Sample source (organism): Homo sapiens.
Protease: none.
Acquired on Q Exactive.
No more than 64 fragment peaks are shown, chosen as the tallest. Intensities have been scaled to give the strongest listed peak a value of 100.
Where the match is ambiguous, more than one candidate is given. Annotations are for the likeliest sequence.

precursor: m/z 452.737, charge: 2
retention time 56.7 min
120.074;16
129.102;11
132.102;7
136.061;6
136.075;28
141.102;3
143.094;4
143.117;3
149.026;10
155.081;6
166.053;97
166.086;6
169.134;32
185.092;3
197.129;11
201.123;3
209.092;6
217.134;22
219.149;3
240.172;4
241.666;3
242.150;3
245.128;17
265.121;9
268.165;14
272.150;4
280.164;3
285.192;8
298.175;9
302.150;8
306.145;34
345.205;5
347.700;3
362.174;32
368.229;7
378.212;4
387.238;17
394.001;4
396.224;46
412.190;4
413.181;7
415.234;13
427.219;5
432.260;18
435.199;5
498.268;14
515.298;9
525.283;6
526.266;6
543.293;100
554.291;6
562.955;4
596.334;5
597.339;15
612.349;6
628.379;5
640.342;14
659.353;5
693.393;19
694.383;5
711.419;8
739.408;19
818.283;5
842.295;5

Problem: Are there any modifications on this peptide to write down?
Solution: Yes. What should be reported: oxidation on M8.

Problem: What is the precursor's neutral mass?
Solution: Subtract 1.00728 from the m/z and multiply the result by 2: 903.459 Da.

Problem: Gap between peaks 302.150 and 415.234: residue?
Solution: A residue mass of 113.084, that of leucine or isoleucine (L/I), matches the observed gap of 113.084.

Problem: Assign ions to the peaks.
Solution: 166.053 y1; 265.121 y2; 362.174 y3; 245.128 b2; 302.150 b3; 415.234 b4; 543.293 b5; 640.342 b6; 739.408 b7; 201.123 y2-CH4SO; 298.175 y3-CH4SO; 693.393 y7-CH4SO; 525.283 b5-H2O; 526.266 b5-NH3; 217.134 a2; 387.238 a4; 515.298 a5; 612.349 a6; 711.419 a7; 155.081 int. PG; 169.134 int. PV-CO; 197.129 int. PV; 242.150 int. LQ; 268.165 int. PGL; 396.224 int. PGLQ

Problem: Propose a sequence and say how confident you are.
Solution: FPGLQPVM[Oxidation] - near certain

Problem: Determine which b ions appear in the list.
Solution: b2, b3, b4, b5, b6 and b7.

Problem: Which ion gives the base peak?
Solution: Peak at m/z 543.293, assigned b5: the first 5 residues (FPGLQ), charge 1+.

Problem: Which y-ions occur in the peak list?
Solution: y1, y2 and y3.